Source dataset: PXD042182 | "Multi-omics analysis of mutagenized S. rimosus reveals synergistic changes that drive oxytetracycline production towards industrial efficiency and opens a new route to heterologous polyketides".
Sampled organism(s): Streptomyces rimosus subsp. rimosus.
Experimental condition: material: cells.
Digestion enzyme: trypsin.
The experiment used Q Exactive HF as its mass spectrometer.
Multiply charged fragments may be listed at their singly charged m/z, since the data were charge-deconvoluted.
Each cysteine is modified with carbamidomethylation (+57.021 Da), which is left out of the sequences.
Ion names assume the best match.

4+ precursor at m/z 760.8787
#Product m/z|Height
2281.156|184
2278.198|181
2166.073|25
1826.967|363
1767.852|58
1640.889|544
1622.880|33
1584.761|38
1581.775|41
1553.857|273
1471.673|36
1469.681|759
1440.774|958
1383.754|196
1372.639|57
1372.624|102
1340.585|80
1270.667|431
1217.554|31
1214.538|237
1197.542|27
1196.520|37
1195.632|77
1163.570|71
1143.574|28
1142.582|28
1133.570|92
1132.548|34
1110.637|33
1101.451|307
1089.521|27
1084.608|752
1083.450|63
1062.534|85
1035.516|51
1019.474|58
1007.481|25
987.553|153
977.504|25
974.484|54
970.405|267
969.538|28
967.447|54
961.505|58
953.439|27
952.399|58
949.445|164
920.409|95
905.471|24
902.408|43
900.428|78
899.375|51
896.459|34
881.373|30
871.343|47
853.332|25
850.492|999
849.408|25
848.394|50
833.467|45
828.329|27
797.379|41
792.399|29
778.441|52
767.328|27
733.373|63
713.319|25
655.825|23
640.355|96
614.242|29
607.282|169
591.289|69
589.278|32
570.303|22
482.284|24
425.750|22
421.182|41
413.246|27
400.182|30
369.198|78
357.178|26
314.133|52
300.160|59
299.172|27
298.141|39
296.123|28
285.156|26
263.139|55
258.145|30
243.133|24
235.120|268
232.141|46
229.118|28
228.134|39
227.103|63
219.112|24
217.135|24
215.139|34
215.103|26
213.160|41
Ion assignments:
mz,ion
232.141,y2
369.198,y3
482.284,y4
640.355,y6
850.492,y8
425.750,y8²⁺
987.553,y9
1084.608,y10
1270.667,y12
1383.754,y13
1440.774,y14
1553.857,y15
1640.889,y16
1826.967,y17
215.103,b2
899.375,b10
970.405,b11
1101.451,b12
1214.538,b13
833.467,y8-NH3
969.538,y9-H2O
1195.632,y11-H2O
1622.880,y16-H2O
905.471,y17-NH3²⁺
881.373,b10-H2O
952.399,b11-H2O
1083.450,b12-H2O
1196.520,b13-H2O
227.103,internal-EP
228.134,internal-GLG
235.120,internal-PH
258.145,internal-SLG
357.178,internal-GLGE
421.182,internal-GEPH
Candidates, best first: {"VDGPSGEADAAMLWSLGLGEPHPISALHGR": 0.99}
Mods: none
Mass error: -0.5 ppm
Explained intensity: 62%
Bond coverage: 17 of 29
From protein: GTPase Der (der, A0ABY3ZAF7)
Taxon: Streptomyces rimosus
Stretches of unproven order: V1-D2, G3-A10, G19-E20, P23-I24, S25-A26, G29-R30